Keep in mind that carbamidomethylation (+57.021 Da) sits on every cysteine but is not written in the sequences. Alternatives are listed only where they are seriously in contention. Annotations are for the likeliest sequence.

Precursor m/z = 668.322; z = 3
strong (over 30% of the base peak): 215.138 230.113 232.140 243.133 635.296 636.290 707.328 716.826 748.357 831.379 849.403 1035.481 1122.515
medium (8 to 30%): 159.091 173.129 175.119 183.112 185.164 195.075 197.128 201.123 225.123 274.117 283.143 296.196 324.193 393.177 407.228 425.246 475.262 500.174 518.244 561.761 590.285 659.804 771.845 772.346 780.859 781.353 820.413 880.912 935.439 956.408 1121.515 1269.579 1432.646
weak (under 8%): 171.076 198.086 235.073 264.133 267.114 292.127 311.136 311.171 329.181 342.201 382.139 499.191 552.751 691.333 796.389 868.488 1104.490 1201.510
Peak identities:
175.119 y1 +R
232.140 y2 +G
475.262 y4 +KD
590.285 y5 +D
691.333 y6 +T
748.357 y7 +G
849.403 y8 +T
1035.481 y9 +W
518.244 y9^2
1122.515 y10 +S
561.761 y10^2
1269.579 y11 +F
635.296 y11^2
1432.646 y12 +Y
716.826 y12^2
780.859 y13^2 +Q
831.379 y14^2 +T
880.912 y15^2 +V
243.133 b2 +EL
342.201 b3 +V
552.751 y10-18^2
771.845 y13-18^2
772.346 y13-17^2
225.123 b2-18
324.193 b3-18
215.138 a2
173.129 internal-VT-28
183.112 internal-VT-18
201.123 internal-VT
230.113 internal-TQ
264.133 internal-QY-28
274.117 internal-SW
283.143 internal-YF-28
292.127 internal-QY
311.136 internal-YF
311.171 internal-VTQ-18
329.181 internal-VTQ
393.177 internal-TQY
159.091 imm W
First choice: ELVTQYFSWTGTDKDGR
Confidence in the match: confident
Modifications: none; Elemental formula: C89H131N23O30; Intensity explained: 71%; Backbone bonds with an ion: 14 of 16; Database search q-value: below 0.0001; From protein: Elongation factor 1-gamma (103316711, A0A7M7H607); Residues: 400-416; Protein's organism: Nasonia vitripennis; Neutral mass: 2001.944 Da; Residues the ladder does not order: E1-L2, K14-D15
Likely interfering peptide: QSWDLAPFCGR (2+), giving y5 636.290, y6 707.328, y7 820.413, y8 935.439, y9 1121.515

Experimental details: Sample from Nasonia vitripennis. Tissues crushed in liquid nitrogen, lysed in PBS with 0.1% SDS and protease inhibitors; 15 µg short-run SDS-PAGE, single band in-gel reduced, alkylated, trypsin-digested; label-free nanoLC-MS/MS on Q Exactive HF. Protease for the digest: trypsin. The instrument was Q Exactive HF.